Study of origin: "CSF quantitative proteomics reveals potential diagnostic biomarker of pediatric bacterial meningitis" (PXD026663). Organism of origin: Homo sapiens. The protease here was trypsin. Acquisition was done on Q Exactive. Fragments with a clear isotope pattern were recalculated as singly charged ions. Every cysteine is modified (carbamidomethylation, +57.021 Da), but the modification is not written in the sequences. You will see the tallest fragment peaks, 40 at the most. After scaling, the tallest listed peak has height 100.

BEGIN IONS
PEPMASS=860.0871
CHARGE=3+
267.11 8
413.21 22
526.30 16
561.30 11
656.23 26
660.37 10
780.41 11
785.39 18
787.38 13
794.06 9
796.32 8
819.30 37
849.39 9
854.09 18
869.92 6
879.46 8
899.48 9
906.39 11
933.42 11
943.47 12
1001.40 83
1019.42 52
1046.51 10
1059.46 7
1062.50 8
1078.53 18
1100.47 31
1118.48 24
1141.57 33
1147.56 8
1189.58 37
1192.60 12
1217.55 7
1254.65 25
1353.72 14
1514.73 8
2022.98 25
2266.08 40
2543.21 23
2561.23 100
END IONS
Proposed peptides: not identified